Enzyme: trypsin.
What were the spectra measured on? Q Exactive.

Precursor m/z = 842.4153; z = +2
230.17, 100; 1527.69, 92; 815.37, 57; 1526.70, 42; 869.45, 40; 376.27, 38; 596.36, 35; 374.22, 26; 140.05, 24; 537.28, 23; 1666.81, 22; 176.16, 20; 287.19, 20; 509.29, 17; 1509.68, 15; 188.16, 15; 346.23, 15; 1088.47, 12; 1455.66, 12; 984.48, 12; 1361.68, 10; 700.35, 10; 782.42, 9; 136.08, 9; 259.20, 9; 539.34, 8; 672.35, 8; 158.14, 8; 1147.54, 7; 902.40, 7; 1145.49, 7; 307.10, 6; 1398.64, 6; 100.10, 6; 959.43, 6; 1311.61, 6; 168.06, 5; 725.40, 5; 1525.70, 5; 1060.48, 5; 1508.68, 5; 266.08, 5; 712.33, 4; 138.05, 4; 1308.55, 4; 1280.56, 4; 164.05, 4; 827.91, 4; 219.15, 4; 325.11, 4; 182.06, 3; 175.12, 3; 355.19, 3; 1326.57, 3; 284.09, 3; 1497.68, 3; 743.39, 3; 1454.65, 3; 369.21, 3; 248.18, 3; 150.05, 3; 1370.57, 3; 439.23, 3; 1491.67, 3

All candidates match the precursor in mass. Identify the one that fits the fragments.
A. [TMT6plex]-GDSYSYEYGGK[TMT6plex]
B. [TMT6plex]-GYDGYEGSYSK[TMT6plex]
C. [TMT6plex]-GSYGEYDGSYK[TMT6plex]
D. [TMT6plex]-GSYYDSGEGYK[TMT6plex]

Answer: D ([TMT6plex]-GSYYDSGEGYK[TMT6plex]). The b and y ions that match come to 5 for A, 3 for B, 8 for C and 18 for D.

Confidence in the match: very strong, 99%
Marked peaks: immonium Y at 136.08, cleaved tag at 230.17, a1+ at 259.20, b1+ at 287.19, a2+ at 346.23, b2+ at 374.22, y1+ at 376.27, a3+ at 509.29, b3+ at 537.28, y2+ at 539.34, y3+ at 596.36, a4+ at 672.35, b4+ at 700.35, y4+ at 725.40, y5+ at 782.42, b5+ at 815.37, y6+ at 869.45, b6+ at 902.40, b7+ at 959.43, y7+ at 984.48, a8+ at 1060.48, b8+ at 1088.47, b9+ at 1145.49, y8+ at 1147.54, a10+ at 1280.56, b10+ at 1308.55